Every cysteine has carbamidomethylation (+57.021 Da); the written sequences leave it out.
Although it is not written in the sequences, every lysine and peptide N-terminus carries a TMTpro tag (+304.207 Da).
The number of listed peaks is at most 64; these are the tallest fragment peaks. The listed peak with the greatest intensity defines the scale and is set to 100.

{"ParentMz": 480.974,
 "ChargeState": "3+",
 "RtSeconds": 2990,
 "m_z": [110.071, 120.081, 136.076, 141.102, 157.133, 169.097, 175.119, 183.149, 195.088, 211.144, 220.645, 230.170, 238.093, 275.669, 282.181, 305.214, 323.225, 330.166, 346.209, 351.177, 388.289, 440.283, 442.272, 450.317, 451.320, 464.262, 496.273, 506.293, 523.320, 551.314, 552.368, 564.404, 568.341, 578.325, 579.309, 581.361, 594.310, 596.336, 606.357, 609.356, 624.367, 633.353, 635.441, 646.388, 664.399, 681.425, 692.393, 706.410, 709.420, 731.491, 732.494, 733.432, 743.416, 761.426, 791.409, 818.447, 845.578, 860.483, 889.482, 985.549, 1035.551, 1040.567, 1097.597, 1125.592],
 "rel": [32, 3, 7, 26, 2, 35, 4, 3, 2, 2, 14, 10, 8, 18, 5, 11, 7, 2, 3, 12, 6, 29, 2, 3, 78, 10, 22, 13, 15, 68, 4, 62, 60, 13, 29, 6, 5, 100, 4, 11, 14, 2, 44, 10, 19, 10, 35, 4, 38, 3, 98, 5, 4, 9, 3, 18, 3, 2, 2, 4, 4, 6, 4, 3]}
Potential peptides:
1. QYLPAIK (0.99)
Theoretical neutral mass: 1439.8997 Da; Explained intensity: 61%; Bond coverage: 5 of 6; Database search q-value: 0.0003; From protein: Fibrinogen alpha chain (Fga, P06399); Organism: Rattus norvegicus; Stretches of unproven order: Q1-Y2
Interpreted peaks:
m/z 451.32: y1
m/z 564.40: y2
m/z 635.44: y3
m/z 732.49: y4
m/z 845.58: y5
m/z 596.34: b2
m/z 709.42: b3
m/z 578.33: b2-H2O
m/z 579.31: b2-NH3
m/z 692.39: b3-NH3
m/z 860.48: b5-NH3
m/z 568.34: a2
m/z 681.43: a3
m/z 141.10: int PA-CO
m/z 169.10: int PA
m/z 183.15: int LP-CO
m/z 211.14: int LP
m/z 282.18: int LPA
m/z 136.08: immonium Y
m/z 305.21: tag ion

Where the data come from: Species of origin: Rattus norvegicus. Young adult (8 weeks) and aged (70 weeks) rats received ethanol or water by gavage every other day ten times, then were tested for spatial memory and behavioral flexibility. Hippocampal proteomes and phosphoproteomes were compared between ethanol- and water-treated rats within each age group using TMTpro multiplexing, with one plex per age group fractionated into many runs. Sample details: material: hippocampus; time: young adult (8 weeks old at start); tmt mix: ethanol gavage and water gavage rats; fraction: 17. Enzymatic digestion was performed using trypsin. Spectra were acquired on Q Exactive HF.